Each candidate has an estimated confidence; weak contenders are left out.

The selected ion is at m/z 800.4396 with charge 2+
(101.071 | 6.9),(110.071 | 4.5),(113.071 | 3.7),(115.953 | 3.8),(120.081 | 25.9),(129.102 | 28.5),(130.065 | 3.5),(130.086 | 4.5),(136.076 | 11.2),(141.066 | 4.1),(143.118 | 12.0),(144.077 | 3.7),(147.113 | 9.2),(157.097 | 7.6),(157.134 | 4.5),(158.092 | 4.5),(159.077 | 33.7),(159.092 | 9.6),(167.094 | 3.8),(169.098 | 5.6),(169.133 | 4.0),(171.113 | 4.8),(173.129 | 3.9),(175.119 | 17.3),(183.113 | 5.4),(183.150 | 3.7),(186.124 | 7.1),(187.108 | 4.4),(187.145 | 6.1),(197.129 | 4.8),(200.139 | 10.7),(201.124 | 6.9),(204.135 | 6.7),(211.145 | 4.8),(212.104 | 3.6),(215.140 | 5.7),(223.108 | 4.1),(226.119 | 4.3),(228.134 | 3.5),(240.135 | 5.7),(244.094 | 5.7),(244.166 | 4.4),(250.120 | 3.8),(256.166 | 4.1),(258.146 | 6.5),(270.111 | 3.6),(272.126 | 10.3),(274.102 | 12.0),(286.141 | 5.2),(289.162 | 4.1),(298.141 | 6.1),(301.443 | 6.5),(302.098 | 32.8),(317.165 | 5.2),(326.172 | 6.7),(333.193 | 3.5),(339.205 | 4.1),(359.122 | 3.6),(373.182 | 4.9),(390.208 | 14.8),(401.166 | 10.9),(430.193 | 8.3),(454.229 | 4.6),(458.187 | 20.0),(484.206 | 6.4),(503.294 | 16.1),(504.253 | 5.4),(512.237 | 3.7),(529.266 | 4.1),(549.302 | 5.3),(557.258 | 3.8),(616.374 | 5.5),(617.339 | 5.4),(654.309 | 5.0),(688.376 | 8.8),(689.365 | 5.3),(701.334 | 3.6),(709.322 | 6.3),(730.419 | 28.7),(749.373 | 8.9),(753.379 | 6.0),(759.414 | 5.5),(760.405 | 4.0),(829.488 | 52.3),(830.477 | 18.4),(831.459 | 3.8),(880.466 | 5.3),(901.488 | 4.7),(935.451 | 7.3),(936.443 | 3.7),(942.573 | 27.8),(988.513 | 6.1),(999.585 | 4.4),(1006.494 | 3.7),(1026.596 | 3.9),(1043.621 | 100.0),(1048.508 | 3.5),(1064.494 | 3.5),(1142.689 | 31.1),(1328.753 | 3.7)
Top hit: GVDE[Carbamidomethyl]VTIVNILTNR
Match probability: 90%
Runners-up: -
PTMs: carbamidomethylation on E4; Molecular formula: C68H118N20O24; Error: +1.2 ppm; Explained intensity: 56%; Backbone bonds with an ion: 12 of 13; Measured neutral mass: 1598.865 Da; Order not fixed by the main ion series: G1-V2
Annotated peaks: 129.102 is a2 | 157.097 is b2 | 158.092 is y1-NH3 | 173.129 is internal VT-CO | 175.119 is y1 | 183.113 is internal VT-H2O | 187.145 is internal TI-CO | 197.129 is internal TI-H2O | 200.139 is internal NI-CO | 201.124 is internal VT | 215.140 is internal TI | 228.134 is internal NI | 258.146 is internal E[Carbamidomethyl]V-CO | 272.126 is b3 | 274.102 is internal DE[Carbamidomethyl]-CO | 286.141 is internal E[Carbamidomethyl]V | 289.162 is y2 | 302.098 is internal DE[Carbamidomethyl] | 373.182 is y3-NH3 | 390.208 is y3 | 401.166 is internal VDE[Carbamidomethyl] | 430.193 is a4 | 458.187 is b4 | 503.294 is y4 | 529.266 is a5 | 557.258 is b5 | 616.374 is y5 | 730.419 is y6 | 753.379 is b7-H2O | 829.488 is y7 | 942.573 is y8 | 1026.596 is y9-NH3 | 1043.621 is y9 | 1142.689 is y10 | 1328.753 is y11

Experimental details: This sample is of Equus caballus origin. Conditions of this sample: material: embryo (conceptus). Digestion enzyme: trypsin. Fragment spectra were generated by HCD and measured on Q Exactive HF.